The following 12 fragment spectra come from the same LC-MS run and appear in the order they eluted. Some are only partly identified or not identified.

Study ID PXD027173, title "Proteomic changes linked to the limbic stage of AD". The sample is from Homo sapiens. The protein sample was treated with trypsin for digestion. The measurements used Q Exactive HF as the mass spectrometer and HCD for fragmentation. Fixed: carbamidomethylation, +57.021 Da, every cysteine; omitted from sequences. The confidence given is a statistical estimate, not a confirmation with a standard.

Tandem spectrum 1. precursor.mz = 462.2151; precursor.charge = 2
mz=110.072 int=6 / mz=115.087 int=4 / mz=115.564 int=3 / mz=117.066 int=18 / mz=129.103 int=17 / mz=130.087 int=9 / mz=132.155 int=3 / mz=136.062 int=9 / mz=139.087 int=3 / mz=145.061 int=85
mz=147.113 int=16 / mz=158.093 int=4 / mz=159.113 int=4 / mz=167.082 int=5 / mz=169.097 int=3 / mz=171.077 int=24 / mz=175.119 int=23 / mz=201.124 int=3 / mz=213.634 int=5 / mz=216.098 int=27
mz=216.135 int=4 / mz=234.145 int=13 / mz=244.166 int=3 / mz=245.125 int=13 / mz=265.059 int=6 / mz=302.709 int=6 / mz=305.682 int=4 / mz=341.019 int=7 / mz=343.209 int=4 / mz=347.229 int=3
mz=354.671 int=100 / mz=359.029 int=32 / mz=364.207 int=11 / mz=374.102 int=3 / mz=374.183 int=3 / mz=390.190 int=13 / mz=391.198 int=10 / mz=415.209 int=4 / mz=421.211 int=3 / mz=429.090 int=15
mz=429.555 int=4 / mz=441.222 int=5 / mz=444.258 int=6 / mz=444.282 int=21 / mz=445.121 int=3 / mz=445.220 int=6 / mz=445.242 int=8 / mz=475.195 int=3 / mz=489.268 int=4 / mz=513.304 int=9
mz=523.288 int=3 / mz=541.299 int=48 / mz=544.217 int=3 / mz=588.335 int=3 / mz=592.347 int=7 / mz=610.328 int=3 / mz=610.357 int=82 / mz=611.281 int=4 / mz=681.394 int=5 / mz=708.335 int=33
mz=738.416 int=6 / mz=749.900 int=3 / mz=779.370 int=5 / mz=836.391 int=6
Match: SGAPS[Phospho]PLSK (high)
PTMs: phosphorylation on S5
Error: -0.5 ppm
Share of listed intensity explained: 61%
Bond coverage: 8 of 8
Peak annotations:
| m/z | ion |
|---|---|
| 117.066 | a2 |
| 129.103 | y1-H2O |
| 130.087 | y1-NH3 |
| 145.061 | b2 |
| 147.113 | y1 |
| 169.097 | int. AP |
| 201.124 | int. LS |
| 216.098 | b3 |
| 216.135 | y2-H2O |
| 234.145 | y2 |
| 265.059 | int. PS[Phospho] |
| 305.682 | y6-H3PO4²⁺ |
| 347.229 | y3 |
| 354.671 | y6²⁺ |
| 390.190 | y7²⁺ |
| 444.282 | y4 |
| 475.195 | int. PS[Phospho]PL |
| 513.304 | y5-H3PO4 |
| 610.357 | y6-H3PO4 |
| 611.281 | y5 |
| 681.394 | y7-H3PO4 |
| 708.335 | y6 |
| 738.416 | y8-H3PO4 |
| 779.370 | y7 |
| 836.391 | y8 |

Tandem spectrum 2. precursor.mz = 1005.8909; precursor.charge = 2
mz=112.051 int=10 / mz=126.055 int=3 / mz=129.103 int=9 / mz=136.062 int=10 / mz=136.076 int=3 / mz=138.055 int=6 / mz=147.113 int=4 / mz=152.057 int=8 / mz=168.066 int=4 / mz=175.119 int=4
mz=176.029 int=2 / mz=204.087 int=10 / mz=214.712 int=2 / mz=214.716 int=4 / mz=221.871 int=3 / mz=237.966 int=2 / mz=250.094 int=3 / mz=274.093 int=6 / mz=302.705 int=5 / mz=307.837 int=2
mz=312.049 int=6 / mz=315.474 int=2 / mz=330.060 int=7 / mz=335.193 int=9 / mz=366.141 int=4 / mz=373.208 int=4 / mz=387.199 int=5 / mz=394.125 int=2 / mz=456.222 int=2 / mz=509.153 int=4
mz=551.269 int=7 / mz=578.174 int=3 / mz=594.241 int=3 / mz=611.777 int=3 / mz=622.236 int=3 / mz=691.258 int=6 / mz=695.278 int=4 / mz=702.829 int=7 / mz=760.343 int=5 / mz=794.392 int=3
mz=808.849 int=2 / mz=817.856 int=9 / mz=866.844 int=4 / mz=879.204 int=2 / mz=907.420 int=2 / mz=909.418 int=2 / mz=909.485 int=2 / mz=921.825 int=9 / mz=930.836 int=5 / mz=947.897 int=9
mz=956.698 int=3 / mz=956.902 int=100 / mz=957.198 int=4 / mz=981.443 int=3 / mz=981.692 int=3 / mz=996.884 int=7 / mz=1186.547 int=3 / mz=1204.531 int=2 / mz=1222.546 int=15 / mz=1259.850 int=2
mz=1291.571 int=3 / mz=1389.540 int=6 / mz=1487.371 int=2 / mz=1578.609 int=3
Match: YDDDIS[Phospho]PSEDKDTDSTK (high)
PTMs: phosphorylation on S6
Error: +2.3 ppm
Share of listed intensity explained: 56%
Bond coverage: 10 of 16
Peak annotations:
| m/z | ion |
|---|---|
| 129.103 | y1-H2O |
| 136.076 | imm Y |
| 147.113 | y1 |
| 335.193 | y3 |
| 394.125 | b3 |
| 509.153 | b4 |
| 551.269 | y5 |
| 594.241 | a5 |
| 611.777 | y11²⁺ |
| 622.236 | b5 |
| 691.258 | b6-H3PO4 |
| 695.278 | y12²⁺ |
| 702.829 | y13-H3PO4²⁺ |
| 760.343 | y14-H3PO4²⁺ |
| 794.392 | y7 |
| 817.856 | y15-H3PO4²⁺ |
| 866.844 | y15²⁺ |
| 909.418 | y8 |
| 956.902 | precursor-H3PO4²⁺ |
| 996.884 | precursor-H2O²⁺ |
| 1204.531 | y11-H2O |
| 1222.546 | y11 |
| 1291.571 | y12-H3PO4 |
| 1389.540 | y12 |
| 1578.609 | b14-H3PO4 |

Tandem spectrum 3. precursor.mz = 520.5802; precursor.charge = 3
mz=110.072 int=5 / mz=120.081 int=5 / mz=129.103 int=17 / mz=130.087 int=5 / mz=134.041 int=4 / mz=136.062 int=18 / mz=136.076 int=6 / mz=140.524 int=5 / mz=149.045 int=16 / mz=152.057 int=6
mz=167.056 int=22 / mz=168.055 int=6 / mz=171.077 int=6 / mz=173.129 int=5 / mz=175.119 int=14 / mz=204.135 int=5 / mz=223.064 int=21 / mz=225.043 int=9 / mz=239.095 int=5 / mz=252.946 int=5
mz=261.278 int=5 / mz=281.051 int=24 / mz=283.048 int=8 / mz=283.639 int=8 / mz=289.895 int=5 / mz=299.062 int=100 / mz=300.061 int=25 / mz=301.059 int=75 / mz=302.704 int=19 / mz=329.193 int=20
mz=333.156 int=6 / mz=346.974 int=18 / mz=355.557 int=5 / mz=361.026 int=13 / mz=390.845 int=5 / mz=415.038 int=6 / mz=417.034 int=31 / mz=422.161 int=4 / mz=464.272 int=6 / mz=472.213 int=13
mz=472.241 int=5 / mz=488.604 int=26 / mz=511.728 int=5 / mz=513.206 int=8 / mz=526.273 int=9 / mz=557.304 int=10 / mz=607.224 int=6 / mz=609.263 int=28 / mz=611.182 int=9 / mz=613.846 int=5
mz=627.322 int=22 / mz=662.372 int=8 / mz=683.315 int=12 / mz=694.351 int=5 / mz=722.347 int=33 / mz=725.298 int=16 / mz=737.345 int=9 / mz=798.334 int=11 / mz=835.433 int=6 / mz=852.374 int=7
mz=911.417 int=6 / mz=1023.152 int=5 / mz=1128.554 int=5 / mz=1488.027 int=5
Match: VDHGAEIITQS[Phospho]PGR (fairly high)
PTMs: phosphorylation on S11
Error: +3.0 ppm
Share of listed intensity explained: 19%
Bond coverage: 5 of 13
Peak annotations:
| m/z | ion |
|---|---|
| 110.072 | imm H |
| 175.119 | y1 |
| 329.193 | y3 |
| 526.273 | y5-H3PO4 |
| 607.224 | y5-NH3 |
| 609.263 | b6 |
| 627.322 | y6-H3PO4 |
| 694.351 | a7 |
| 722.347 | b7 |
| 725.298 | y6 |
| 835.433 | b8 |

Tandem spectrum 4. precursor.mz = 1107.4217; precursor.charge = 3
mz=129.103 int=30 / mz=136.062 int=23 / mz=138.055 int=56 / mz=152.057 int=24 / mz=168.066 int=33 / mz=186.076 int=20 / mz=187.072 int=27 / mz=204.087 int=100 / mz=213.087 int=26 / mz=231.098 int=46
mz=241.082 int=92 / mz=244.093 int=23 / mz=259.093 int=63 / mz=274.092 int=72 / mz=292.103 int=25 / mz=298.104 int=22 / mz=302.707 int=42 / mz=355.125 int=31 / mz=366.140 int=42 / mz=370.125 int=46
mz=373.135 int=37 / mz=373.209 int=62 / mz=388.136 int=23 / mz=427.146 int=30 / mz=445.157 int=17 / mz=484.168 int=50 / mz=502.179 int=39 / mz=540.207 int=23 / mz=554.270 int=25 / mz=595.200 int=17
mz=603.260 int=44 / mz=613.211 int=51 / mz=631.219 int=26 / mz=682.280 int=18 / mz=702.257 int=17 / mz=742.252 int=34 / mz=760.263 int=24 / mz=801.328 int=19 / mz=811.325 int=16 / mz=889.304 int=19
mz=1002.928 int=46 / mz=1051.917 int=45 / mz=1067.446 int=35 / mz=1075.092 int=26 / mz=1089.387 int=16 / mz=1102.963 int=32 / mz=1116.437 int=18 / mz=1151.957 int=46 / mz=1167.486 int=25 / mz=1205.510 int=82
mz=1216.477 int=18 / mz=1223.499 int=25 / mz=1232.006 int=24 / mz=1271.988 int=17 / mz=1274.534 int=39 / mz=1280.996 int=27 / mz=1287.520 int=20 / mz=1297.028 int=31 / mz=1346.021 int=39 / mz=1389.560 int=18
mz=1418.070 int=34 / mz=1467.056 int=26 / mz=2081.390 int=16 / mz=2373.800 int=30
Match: EEEGGEEEEAEGGEEETKS[Phospho]PPAEEAAS[Phospho]PEK (fairly high)
PTMs: phosphorylation on S19 and phosphorylation on S27
Error: +2.9 ppm
Share of listed intensity explained: 66%
Bond coverage: 16 of 29
Peak annotations:
| m/z | ion |
|---|---|
| 129.103 | y1-H2O |
| 187.072 | int. EG |
| 231.098 | a2 |
| 241.082 | b2-H2O |
| 244.093 | int. EGG |
| 259.093 | b2 |
| 370.125 | b3-H2O |
| 373.135 | int. EEGG |
| 373.209 | y3 |
| 388.136 | b3 |
| 427.146 | b4-H2O |
| 445.157 | b4 |
| 484.168 | b5-H2O |
| 502.179 | b5 |
| 540.207 | y4 |
| 554.270 | y11-H3PO4²⁺ |
| 603.260 | y11²⁺ |
| 613.211 | b6-H2O |
| 631.219 | b6 |
| 682.280 | y6 |
| 742.252 | b7-H2O |
| 760.263 | b7 |
| 801.328 | y14²⁺ |
| 811.325 | y7 |
| 889.304 | b8 |
| 1002.928 | y19-H3PO4²⁺ |
| 1051.917 | y19²⁺ |
| 1067.446 | y20-H3PO4²⁺ |
| 1089.387 | b10 |
| 1102.963 | y21-H3PO4²⁺ |
| 1116.437 | y20²⁺ |
| 1151.957 | y21²⁺ |
| 1167.486 | y22-H3PO4²⁺ |
| 1205.510 | y11 |
| 1216.477 | y22²⁺ |
| 1232.006 | y23-H3PO4²⁺ |
| 1271.988 | y23-H2O²⁺ |
| 1274.534 | y12-H3PO4 |
| 1280.996 | y23²⁺ |
| 1389.560 | y26-H3PO4²⁺ |
| 1418.070 | y27-H3PO4²⁺ |
| 1467.056 | y27²⁺ |

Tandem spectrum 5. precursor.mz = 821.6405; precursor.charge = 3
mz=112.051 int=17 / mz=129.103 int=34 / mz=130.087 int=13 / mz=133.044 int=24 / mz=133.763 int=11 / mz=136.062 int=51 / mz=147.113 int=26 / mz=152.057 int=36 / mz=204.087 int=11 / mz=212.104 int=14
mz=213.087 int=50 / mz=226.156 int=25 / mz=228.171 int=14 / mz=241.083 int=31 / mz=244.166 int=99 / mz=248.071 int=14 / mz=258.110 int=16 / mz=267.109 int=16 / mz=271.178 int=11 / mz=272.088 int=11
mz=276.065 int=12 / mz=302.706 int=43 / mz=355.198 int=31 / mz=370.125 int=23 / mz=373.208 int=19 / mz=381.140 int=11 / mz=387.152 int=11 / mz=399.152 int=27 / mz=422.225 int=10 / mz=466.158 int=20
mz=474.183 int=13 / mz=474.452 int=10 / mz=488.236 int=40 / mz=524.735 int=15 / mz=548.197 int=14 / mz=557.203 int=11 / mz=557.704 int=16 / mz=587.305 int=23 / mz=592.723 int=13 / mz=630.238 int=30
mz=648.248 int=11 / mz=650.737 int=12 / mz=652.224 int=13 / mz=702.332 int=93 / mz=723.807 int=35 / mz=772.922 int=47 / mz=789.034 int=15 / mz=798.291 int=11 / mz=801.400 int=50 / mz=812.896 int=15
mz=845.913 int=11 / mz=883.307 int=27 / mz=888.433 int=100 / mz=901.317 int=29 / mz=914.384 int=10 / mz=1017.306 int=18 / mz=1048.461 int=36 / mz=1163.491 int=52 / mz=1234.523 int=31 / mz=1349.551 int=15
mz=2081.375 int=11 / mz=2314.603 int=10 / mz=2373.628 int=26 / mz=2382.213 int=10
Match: QEESSSS[Phospho]SDPDADCSVDVDEPK (low); alternatively QEESSSSS[Phospho]DPDADCSVDVDEPK (very low); alternatively QEESS[Phospho]SSSDPDADCSVDVDEPK (very low); alternatively QEESSS[Phospho]SSDPDADCSVDVDEPK (very low)
The site of the modification is ambiguous.
Peak annotations for the leading candidate:
| m/z | ion |
|---|---|
| 129.103 | y1-H2O |
| 130.087 | y1-NH3 |
| 133.044 | imm C(cam) |
| 147.113 | y1 |
| 213.087 | int. DP |
| 226.156 | y2-H2O |
| 241.083 | b2-NH3 |
| 244.166 | y2 |
| 248.071 | int. CS |
| 258.110 | b2 |
| 276.065 | int. DC |
| 355.198 | y3-H2O |
| 370.125 | b3-NH3 |
| 373.208 | y3 |
| 387.152 | b3 |
| 399.152 | int. DPDA |
| 474.183 | b4 |
| 488.236 | y4 |
| 524.735 | y9²⁺ |
| 587.305 | y5 |
| 630.238 | b6-H2O |
| 648.248 | b6 |
| 702.332 | y6 |
| 723.807 | y13²⁺ |
| 801.400 | y7 |
| 888.433 | y8 |
| 1017.306 | b9 |
| 1048.461 | y9 |
| 1163.491 | y10 |
| 1234.523 | y11 |
| 1349.551 | y12 |

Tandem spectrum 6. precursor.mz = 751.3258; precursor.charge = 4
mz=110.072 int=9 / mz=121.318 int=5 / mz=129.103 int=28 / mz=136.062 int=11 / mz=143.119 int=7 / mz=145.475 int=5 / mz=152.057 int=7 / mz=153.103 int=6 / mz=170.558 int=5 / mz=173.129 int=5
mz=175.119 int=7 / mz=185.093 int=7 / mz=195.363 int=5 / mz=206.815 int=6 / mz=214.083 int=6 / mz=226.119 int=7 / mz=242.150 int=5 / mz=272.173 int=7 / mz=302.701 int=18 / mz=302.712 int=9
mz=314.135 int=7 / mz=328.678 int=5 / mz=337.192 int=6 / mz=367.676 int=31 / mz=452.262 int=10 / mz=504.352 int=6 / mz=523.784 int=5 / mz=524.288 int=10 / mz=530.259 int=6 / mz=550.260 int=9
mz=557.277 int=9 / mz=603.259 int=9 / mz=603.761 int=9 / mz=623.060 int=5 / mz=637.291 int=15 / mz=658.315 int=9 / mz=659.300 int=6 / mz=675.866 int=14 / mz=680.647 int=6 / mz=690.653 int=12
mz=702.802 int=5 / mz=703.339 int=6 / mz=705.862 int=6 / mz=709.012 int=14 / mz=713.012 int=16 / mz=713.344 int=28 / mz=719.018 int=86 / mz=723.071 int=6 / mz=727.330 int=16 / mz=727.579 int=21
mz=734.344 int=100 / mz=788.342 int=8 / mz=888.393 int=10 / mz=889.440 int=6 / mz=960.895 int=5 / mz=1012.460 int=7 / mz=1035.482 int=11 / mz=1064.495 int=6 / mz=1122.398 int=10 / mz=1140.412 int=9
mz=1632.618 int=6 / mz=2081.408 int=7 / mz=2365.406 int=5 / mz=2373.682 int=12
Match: EDKS[Phospho]PSEESAPTTSPESVSGSVPSSGSSGR (low); alternatively EDKSPS[Phospho]EESAPTTSPESVSGSVPSSGSSGR (very low)
The site of the modification is ambiguous.
Peak annotations for the leading candidate:
| m/z | ion |
|---|---|
| 175.119 | y1 |
| 314.135 | int. PSE |
| 367.676 | y8²⁺ |
| 550.260 | y6 |
| 637.291 | y7 |
| 734.344 | y8 |
| 960.895 | b18-H2O²⁺ |
| 1064.495 | y12 |
| 1122.398 | b10-H2O |
| 1140.412 | b10 |

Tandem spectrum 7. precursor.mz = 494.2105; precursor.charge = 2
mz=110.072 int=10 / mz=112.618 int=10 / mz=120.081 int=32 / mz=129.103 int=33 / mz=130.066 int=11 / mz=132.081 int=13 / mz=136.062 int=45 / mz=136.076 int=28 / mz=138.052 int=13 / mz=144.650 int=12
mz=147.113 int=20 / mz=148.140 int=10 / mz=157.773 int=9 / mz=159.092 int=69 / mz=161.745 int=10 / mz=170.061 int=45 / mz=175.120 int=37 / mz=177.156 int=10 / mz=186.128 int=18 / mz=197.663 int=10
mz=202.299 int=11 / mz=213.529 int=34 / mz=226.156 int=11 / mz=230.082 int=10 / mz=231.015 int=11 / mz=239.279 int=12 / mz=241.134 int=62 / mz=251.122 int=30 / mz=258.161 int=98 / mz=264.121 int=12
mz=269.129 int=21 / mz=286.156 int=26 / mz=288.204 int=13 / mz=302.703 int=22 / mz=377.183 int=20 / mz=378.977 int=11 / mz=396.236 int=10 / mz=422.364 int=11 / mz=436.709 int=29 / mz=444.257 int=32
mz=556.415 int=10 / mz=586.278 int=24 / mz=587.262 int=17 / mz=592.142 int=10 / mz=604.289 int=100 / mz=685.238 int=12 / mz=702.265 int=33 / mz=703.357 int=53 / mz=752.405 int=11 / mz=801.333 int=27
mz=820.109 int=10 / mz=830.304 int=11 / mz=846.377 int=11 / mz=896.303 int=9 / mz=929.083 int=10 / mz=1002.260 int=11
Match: WVCSS[Phospho]LR (low); alternatively WVCS[Phospho]SLR (low)
The site of the modification is ambiguous.
Peak annotations for the leading candidate:
| m/z | ion |
|---|---|
| 159.092 | imm W |
| 175.120 | y1 |
| 258.161 | a2 |
| 286.156 | b2 |
| 288.204 | y2 |
| 444.257 | y4-H3PO4 |
| 604.289 | y5-H3PO4 |
| 685.238 | y5-NH3 |
| 702.265 | y5 |
| 703.357 | y6-H3PO4 |
| 801.333 | y6 |

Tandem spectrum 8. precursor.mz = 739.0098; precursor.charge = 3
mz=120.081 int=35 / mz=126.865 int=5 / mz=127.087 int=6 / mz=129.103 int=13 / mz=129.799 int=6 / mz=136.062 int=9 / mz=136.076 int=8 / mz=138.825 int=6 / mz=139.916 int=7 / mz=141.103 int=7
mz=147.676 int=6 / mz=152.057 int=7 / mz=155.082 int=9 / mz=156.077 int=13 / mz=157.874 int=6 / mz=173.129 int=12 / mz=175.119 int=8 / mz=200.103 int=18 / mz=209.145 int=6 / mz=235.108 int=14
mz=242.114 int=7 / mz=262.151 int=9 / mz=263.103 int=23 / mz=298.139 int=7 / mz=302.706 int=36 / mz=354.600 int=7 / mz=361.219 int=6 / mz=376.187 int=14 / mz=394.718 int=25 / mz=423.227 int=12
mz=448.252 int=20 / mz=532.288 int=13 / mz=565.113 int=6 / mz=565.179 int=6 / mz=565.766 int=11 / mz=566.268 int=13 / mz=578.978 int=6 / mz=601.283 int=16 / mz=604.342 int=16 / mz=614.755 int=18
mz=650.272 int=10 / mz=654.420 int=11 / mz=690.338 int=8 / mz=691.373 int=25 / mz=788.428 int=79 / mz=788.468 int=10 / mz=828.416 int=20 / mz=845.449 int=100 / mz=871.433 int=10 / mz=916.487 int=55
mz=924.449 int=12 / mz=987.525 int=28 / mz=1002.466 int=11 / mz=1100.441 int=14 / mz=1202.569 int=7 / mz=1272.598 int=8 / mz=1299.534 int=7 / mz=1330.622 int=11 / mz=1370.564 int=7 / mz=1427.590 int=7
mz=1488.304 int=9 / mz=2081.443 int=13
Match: FDLSGS[Phospho]RGEAQAAGPSGVSVSR (low); alternatively FDLS[Phospho]GSRGEAQAAGPSGVSVSR (low)
The site of the modification is ambiguous.
Peak annotations for the leading candidate:
| m/z | ion |
|---|---|
| 120.081 | imm F |
| 127.087 | int. GP-CO |
| 155.082 | int. GP |
| 175.119 | y1 |
| 200.103 | int. AQ |
| 235.108 | a2 |
| 242.114 | int. GPS |
| 262.151 | y2 |
| 263.103 | b2 |
| 361.219 | y3 |
| 376.187 | b3 |
| 394.718 | y8²⁺ |
| 423.227 | y9²⁺ |
| 448.252 | y4 |
| 565.766 | b11-H3PO4²⁺ |
| 566.268 | b11-H3PO4²⁺ M+1 |
| 601.283 | b12-H3PO4²⁺ |
| 604.342 | y6 |
| 614.755 | b11²⁺ |
| 650.272 | b12²⁺ |
| 691.373 | y7 |
| 788.428 | y8 |
| 828.416 | y9-NH3 |
| 845.449 | y9 |
| 871.433 | y19-H3PO4²⁺ |
| 916.487 | y10 |
| 987.525 | y11 |
| 1002.466 | b10-H3PO4 |
| 1100.441 | b10 |
| 1272.598 | b13-H3PO4 |
| 1299.534 | b12 |
| 1370.564 | b13 |
| 1427.590 | b14 |

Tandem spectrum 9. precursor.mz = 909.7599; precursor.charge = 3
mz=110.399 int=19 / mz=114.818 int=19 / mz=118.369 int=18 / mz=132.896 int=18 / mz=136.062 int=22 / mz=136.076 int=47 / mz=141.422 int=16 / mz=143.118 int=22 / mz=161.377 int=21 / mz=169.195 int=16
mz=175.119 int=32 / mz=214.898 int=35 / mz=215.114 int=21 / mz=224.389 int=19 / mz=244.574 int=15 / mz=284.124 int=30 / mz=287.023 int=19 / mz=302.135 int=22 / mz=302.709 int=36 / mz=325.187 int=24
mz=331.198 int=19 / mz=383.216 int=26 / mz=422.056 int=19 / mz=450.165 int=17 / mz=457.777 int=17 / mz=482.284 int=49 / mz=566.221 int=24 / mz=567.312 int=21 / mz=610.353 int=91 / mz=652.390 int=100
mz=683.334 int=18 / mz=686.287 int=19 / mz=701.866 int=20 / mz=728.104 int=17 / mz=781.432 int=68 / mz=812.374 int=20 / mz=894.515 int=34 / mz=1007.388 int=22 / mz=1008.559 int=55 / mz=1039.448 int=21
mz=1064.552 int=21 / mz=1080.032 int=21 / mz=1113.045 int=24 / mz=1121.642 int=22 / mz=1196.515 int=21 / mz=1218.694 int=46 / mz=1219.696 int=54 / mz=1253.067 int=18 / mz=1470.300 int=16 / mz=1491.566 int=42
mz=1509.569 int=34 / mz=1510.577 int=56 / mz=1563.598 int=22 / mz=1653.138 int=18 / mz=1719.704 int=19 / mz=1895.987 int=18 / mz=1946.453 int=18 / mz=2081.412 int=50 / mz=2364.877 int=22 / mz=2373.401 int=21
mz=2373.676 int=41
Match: EATSDPSRT[Phospho]PEEEPLNLEGLVAHR (very low); alternatively EATS[Phospho]DPSRTPEEEPLNLEGLVAHR (very low); alternatively EATSDPS[Phospho]RTPEEEPLNLEGLVAHR (very low)
The site of the modification is ambiguous.
Peak annotations for the leading candidate:
| m/z | ion |
|---|---|
| 175.119 | y1 |
| 284.124 | b3-H2O |
| 302.135 | b3 |
| 325.187 | int. PLN |
| 383.216 | y3 |
| 482.284 | y4 |
| 567.312 | int. PLNLE |
| 652.390 | y6 |
| 781.432 | y7 |
| 894.515 | y8 |
| 1007.388 | b9-H2O |
| 1008.559 | y9 |
| 1121.642 | y10 |
| 1218.694 | y11 |
| 1219.696 | y11 M+1 |
| 1491.566 | b13-H2O |
| 1509.569 | b13 |
| 1510.577 | b13 M+1 |
| 1719.704 | b15 |

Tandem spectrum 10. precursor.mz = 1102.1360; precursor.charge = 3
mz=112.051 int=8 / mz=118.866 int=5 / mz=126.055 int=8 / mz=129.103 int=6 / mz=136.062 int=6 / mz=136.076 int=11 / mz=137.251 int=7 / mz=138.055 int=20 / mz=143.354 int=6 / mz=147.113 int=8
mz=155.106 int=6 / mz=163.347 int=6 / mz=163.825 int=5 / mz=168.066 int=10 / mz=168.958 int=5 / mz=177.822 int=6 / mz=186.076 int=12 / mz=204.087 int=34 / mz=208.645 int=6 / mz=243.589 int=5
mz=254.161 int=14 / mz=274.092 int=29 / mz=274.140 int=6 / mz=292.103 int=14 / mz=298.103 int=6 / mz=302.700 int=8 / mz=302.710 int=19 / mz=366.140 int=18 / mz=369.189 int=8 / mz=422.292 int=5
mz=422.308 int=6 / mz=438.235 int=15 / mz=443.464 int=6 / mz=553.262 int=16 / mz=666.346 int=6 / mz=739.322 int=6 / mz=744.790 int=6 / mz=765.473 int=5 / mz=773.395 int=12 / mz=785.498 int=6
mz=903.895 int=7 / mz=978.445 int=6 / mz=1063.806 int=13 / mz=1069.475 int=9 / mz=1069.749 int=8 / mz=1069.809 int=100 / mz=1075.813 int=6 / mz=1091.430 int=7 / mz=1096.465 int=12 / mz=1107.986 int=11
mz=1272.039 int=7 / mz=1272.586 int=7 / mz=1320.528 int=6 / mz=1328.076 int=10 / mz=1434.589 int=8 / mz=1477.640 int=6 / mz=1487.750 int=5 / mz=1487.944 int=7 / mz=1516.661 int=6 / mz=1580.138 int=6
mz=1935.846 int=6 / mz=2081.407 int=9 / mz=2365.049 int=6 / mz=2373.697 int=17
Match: RPDIQYPDATDEDITSHMES[Phospho]EELNGAYK (medium); alternatively RPDIQYPDATDEDITS[Phospho]HMESEELNGAYK (very low)
The site of the modification is ambiguous.
Peak annotations for the leading candidate:
| m/z | ion |
|---|---|
| 129.103 | y1-H2O |
| 136.076 | imm Y |
| 147.113 | y1 |
| 254.161 | b2 |
| 369.189 | b3 |
| 438.235 | y4 |
| 773.395 | b6 |
| 1069.475 | precursor-H3PO4³⁺ |
| 1096.465 | precursor-NH3³⁺ |
| 1107.986 | b19²⁺ |
| 1272.586 | b11 |
| 1320.528 | b22²⁺ |
| 1328.076 | b23-H3PO4²⁺ |
| 1516.661 | b13 |

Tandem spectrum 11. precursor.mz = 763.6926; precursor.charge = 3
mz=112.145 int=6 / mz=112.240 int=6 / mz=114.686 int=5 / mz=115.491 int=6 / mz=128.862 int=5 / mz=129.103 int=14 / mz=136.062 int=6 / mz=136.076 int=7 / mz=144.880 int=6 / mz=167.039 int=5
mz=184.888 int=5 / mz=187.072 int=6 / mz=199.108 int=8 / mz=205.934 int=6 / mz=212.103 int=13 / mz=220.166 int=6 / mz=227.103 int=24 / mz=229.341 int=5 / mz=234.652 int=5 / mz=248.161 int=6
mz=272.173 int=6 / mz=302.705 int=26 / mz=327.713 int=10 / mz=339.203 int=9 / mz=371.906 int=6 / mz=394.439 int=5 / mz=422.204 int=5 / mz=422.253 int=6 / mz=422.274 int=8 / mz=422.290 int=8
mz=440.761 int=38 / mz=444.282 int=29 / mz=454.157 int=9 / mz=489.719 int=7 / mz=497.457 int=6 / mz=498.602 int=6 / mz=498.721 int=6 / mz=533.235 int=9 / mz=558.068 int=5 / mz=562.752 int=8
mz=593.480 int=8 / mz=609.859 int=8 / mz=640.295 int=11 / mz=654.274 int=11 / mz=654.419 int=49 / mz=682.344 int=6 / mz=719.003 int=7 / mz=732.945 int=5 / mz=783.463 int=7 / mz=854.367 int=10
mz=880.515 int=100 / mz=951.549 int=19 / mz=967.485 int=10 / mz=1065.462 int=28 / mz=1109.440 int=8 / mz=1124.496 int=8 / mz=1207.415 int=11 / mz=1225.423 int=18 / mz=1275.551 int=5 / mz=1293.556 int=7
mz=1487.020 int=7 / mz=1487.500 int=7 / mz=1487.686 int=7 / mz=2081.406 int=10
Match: GSSEES[Phospho]LGEDPGLAPEPLPTVK (low); alternatively GSS[Phospho]EESLGEDPGLAPEPLPTVK (very low); alternatively GS[Phospho]SEESLGEDPGLAPEPLPTVK (very low)
The site of the modification is ambiguous.
Peak annotations for the leading candidate:
| m/z | ion |
|---|---|
| 129.103 | y1-H2O |
| 327.713 | y6²⁺ |
| 339.203 | int. PGLA |
| 440.761 | y8²⁺ |
| 444.282 | y4 |
| 609.859 | y12²⁺ |
| 654.419 | y6 |
| 783.463 | y7 |
| 880.515 | y8 |
| 951.549 | y9 |
| 1207.415 | b12-H2O |
| 1225.423 | b12 |

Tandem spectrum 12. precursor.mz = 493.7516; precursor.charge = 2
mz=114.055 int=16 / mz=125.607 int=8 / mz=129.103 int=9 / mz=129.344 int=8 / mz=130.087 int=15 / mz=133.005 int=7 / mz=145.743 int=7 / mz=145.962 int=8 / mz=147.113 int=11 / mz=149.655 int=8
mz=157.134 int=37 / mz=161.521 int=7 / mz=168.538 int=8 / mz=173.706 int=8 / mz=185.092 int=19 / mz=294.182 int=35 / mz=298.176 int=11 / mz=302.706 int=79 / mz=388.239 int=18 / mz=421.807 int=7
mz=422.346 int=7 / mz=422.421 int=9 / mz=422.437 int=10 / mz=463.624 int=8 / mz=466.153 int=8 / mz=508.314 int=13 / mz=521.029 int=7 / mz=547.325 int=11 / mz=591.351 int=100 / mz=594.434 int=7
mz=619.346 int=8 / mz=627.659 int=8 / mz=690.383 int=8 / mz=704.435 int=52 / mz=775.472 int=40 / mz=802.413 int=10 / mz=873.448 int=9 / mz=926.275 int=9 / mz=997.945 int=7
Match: [Acetyl]-AALT[Phospho]TLFK (fairly high); alternatively [Acetyl]-AALTT[Phospho]LFK (very low)
The site of the modification is ambiguous.
PTMs: acetylation on the N-terminus and phosphorylation on T4
Error: +0.1 ppm
Share of listed intensity explained: 55%
Bond coverage: 6 of 7
Peak annotations for the leading candidate:
| m/z | ion |
|---|---|
| 114.055 | b1 |
| 129.103 | y1-H2O |
| 130.087 | y1-NH3 |
| 147.113 | y1 |
| 185.092 | b2 |
| 294.182 | y2 |
| 298.176 | b3 |
| 388.239 | y7-H3PO4²⁺ |
| 508.314 | y4 |
| 591.351 | y5-H3PO4 |
| 704.435 | y6-H3PO4 |
| 775.472 | y7-H3PO4 |
| 802.413 | y6 |
| 873.448 | y7 |